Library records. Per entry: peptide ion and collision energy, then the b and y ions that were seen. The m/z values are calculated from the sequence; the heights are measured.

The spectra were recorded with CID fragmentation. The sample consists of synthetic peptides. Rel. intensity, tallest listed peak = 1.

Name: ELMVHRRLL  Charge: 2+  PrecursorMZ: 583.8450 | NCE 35
243.13, 0.07 (b2+)
245.19, 0.18 (y2+)
279.20, 0.02 (y4++)
347.73, 0.03 (y5++)
374.17, 0.02 (b3+)
397.26, 0.05 (y6++)
401.29, 0.02 (y3+)
461.76, 0.16 (b7++)
518.30, 1.00 (b8++)
519.32, 0.20 (y8++)
557.39, 0.05 (y4+)
793.52, 0.03 (y6+)
922.50, 0.15 (b7+)
924.56, 0.09 (y7+)
1035.59, 0.07 (b8+)
1037.64, 0.04 (y8+)

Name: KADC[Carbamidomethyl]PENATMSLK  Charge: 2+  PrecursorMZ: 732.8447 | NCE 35
260.20, 0.04 (y2+)
315.17, 0.20 (b3+)
347.23, 0.16 (y3+)
447.22, 0.02 (y8++)
475.20, 0.12 (b4+)
478.27, 0.09 (y4+)
494.21, 0.03 (b9++)
495.75, 0.04 (y9++)
559.73, 0.02 (b10++)
572.25, 0.03 (b5+)
575.77, 0.09 (y10++)
579.32, 0.13 (y5+)
603.25, 0.04 (b11++)
633.28, 0.01 (y11++)
650.35, 0.11 (y6+)
659.79, 0.02 (b12++)
668.80, 0.12 (y12++)
701.29, 0.12 (b6+)
764.40, 0.16 (y7+)
815.34, 0.05 (b7+)
886.37, 0.12 (b8+)
893.44, 0.06 (y8+)
987.42, 0.12 (b9+)
990.49, 1.00 (y9+)
1118.46, 0.16 (b10+)
1150.52, 0.65 (y10+)
1205.49, 0.15 (b11+)
1265.55, 0.35 (y11+)
1318.58, 0.26 (b12+)
1336.59, 0.41 (y12+)

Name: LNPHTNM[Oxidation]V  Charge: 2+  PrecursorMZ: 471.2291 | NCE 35
228.13, 0.41 (b2+)
265.12, 0.05 (y2+)
357.67, 0.02 (y6++)
379.16, 0.03 (y3+)
412.69, 0.26 (b7++)
414.69, 0.02 (y7++)
462.25, 0.83 (b4+)
480.21, 0.03 (y4+)
563.29, 0.03 (b5+)
677.34, 0.04 (b6+)
714.32, 1.00 (y6+)
824.37, 0.03 (b7+)
828.37, 0.03 (y7+)